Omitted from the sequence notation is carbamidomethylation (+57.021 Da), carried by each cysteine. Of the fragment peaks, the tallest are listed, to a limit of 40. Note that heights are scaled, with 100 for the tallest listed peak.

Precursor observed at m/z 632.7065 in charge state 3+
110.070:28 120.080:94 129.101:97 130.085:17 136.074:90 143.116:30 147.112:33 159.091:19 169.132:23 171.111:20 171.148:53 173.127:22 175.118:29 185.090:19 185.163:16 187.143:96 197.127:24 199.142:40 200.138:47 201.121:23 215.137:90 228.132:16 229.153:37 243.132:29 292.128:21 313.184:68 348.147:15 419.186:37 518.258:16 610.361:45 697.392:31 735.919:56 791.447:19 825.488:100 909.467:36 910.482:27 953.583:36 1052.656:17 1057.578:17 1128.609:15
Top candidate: VVNIPSFSVKPGQIVGVR (90%)
Calculated monoisotopic mass: 1895.0993 Da | Intensity explained: 35% | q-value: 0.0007 | Measured neutral mass: 1895.098 Da | Order taken from the database: P5-S8, P11-V17
Fragment matches: 120.080 [F immonium], 171.148 [a2], 175.118 [y1], 199.142 [b2], 313.184 [b3], 419.186 [int. PSFS], 518.258 [int. PSFSV], 735.919 [y14^2+], 825.488 [y8], 953.583 [y9], 1052.656 [y10]

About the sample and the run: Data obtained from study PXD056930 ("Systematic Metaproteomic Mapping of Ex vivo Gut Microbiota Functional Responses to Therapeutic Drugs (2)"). Experimental condition: organism: human gut metagenome; material: feces (ex vivo cultured gut microbiota). Enzymatic digestion was performed using trypsin. Mass spectrometer Orbitrap Exploris 480, fragmentation HCD.